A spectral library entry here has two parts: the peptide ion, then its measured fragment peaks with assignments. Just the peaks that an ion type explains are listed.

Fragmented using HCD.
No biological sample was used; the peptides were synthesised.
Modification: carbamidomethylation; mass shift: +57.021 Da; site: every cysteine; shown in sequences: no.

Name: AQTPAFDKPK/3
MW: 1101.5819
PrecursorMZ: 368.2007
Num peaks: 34
120.0809 65 F immonium
129.1023 100 y1-18
130.0867 9 y1-17
141.1023 33 int(PA-28)
147.1128 18 y1
169.0971 36 int(PA)
171.1127 21 int(TP-28)
181.0972 6 int(TP-18)
183.0764 37 b2-17
199.1077 19 int(TP)
200.1027 39 b2
226.1546 42 y2-18
244.1291 35 int(DK)
244.1651 88 y2
252.1327 7 int(TPA-18)
270.1448 10 int(TPA)
301.1512 10 b3
316.1637 9 int(PAF)
334.1413 8 int(AFD)
354.2486 8 y3-18
372.2608 27 y3
380.1922 5 b4-18
391.1993 12 int(FDK)
392.7211 17 y7-18(2+)
401.7264 50 y7(2+)
431.1917 24 int(PAFD)
462.2333 8 int(AFDK)
487.2875 28 y4
559.2865 16 int(PAFDK)
616.3446 11 y5-18
634.3556 50 y5
687.3832 9 y6-18
705.3925 54 y6
802.4430 12 y7
Confidence: high, 99%

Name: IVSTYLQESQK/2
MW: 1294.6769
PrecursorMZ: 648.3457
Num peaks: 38
136.0754 2 Y immonium
147.1127 2 y1
161.0922 2 int(ST-28)
171.0765 1 int(ST-18)
185.1647 71 a2
187.1077 1 int(VS)
189.0868 2 int(ST)
213.1595 35 b2
242.1504 1 int(LQ)
275.1722 1 y2
277.1547 2 int(YL)
282.1799 1 b3-18
300.1896 5 b3
334.1411 4 int(STY-18)
345.1399 1 int(QES)
352.1509 2 int(STY)
362.2038 7 y3
383.2293 4 b4-18
448.2267 2 y7(2+)
465.2340 2 int(STYL)
491.2462 6 y4
533.2640 3 y9-18(2+)
534.2534 1 int(YLQE)
536.3060 1 a5
546.2900 2 b5-18
564.3019 2 b5
582.7972 2 y10-18(2+)
601.2919 1 y5-18
602.2801 2 y5-17
619.3036 11 y5
639.3395 5 precursor-18(2+)
732.3880 19 y6
895.4536 17 y7
996.4999 13 y8
1065.5212 3 y9-18
1066.5085 5 y9-17
1083.5308 100 y9
1182.6016 7 y10
Confidence: high, 99%

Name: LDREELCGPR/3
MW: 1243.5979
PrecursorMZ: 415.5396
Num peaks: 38
133.0432 16 C(cam) immonium
136.5898 2 y2(2+)
165.1004 3 y3(2+)
175.1191 6 y1
201.1234 2 a2
229.1184 2 b2
236.6022 3 y4-17(2+)
245.1157 15 y4(2+)
255.1452 2 y2-17
272.1717 9 y2
301.6577 4 y5(2+)
312.1667 2 y3-17
313.1508 1 b5-18(2+)
322.1559 12 b5(2+)
329.1932 67 y3
369.6923 1 b6-18(2+)
378.6978 5 b6(2+)
385.2199 2 b3
401.1782 2 int(DRE)
409.5366 3 precursor-18(3+)
458.7124 2 b7(2+)
472.1973 6 y4-17
486.2666 1 a4
489.2241 100 y4
496.2517 2 b4-18
499.7464 4 y8-18(2+)
508.7510 18 y8(2+)
514.2623 4 b4
530.2207 7 int(DREE)
557.2595 16 y9-18(2+)
566.2645 79 y9(2+)
602.3083 10 y5
615.3099 6 a5
625.2941 4 b5-18
643.3049 64 b5
728.3936 3 a6
738.3787 3 b6-18
756.3892 24 b6
Confidence: high, 99%